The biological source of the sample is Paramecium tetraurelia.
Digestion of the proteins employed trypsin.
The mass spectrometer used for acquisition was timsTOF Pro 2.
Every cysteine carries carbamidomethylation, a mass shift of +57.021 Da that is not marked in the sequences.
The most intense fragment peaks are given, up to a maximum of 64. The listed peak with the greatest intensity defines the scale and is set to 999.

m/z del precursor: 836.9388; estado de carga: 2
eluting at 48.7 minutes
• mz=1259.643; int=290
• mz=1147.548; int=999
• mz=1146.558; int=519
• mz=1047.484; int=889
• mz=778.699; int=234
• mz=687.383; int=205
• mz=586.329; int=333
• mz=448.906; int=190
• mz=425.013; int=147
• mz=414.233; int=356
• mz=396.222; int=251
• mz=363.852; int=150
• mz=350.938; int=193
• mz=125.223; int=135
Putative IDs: {"ATAGLIVCEATPVSQR": "high"}
Formula: C70H121N21O24S
Matched intensity: 58%
Bond coverage: 5 of 15
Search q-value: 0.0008
Protein's organism: Paramecium tetraurelia
Ions assigned:
• mz=1259.643; int=290; annotation=y11
• mz=1147.548; int=999; annotation=n/a
• mz=1146.558; int=519; annotation=y10
• mz=1047.484; int=889; annotation=y9
• mz=778.699; int=234; annotation=n/a
• mz=687.383; int=205; annotation=y6
• mz=586.329; int=333; annotation=y5
• mz=448.906; int=190; annotation=n/a
• mz=425.013; int=147; annotation=n/a
• mz=414.233; int=356; annotation=b5
• mz=396.222; int=251; annotation=b5-18
• mz=363.852; int=150; annotation=n/a
• mz=350.938; int=193; annotation=n/a
• mz=125.223; int=135; annotation=n/a